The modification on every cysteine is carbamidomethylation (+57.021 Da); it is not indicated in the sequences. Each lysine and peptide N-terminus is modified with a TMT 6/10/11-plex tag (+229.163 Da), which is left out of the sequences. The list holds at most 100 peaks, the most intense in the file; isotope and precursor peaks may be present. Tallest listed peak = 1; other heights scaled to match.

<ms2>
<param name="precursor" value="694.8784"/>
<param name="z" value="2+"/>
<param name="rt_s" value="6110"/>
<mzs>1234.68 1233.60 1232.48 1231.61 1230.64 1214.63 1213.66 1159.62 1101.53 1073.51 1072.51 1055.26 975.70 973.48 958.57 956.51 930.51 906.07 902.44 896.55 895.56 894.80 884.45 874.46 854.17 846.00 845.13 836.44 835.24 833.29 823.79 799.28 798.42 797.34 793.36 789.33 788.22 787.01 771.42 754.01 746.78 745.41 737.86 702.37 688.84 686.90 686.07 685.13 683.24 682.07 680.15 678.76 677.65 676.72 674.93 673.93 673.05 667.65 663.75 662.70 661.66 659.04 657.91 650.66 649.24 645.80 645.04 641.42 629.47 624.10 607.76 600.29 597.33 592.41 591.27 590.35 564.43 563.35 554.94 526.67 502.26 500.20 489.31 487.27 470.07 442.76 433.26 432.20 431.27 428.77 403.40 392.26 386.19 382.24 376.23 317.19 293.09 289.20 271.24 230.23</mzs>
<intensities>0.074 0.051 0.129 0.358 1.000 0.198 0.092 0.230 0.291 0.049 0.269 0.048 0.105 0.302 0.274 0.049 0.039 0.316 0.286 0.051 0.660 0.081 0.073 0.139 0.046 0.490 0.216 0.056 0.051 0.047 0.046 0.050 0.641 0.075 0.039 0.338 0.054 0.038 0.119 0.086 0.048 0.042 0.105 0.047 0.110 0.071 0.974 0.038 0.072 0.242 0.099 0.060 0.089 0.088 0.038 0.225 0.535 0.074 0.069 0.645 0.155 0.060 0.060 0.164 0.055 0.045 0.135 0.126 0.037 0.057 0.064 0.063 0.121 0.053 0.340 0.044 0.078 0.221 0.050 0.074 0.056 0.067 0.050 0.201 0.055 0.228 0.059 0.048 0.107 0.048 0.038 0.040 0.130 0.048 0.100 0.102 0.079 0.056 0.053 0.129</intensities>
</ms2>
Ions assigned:
- y4, 487.27
- y5, 600.29
- y7, 798.42
- y8, 958.57
- y9, 1072.51
- b1, 317.19
- b2, 431.27
- b3, 591.27
- b5, 789.33
- b6, 902.44
- b7, 973.48
- b8, 1101.53
- b9, 1214.63
- y2-17, 271.24
- b5-18, 771.42
- b6-18, 884.45
- b7-17, 956.51
- a1, 289.20
- a3, 563.35
- a6, 874.46
- p-18(2+), 686.07
- b3 13C, 592.41
- y7 13C, 799.28
Leading candidate: SNCPTIAQIR, almost certain, 99%
Modifications: only the fixed ones; Formula: C55[13C]4H102N17[15N]O18S; Theoretical neutral mass: 1387.7445 Da; Matched intensity: 35%; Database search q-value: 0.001; Observed mass: 1387.742 Da; Order not fixed by the main ion series: P4-T5

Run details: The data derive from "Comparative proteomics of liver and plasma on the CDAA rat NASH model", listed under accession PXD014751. Biological source: Rattus norvegicus. Experimental condition: strain: Han Wistar (RjHan:WI); time: 12 weeks on diet; diet: CDAA and CSAA animals mixed in one TMT plex. Proteolysis was carried out with trypsin. Setup: Orbitrap Fusion Lumos, CID. Fragment masses are of low resolution, good to about 0.5 m/z.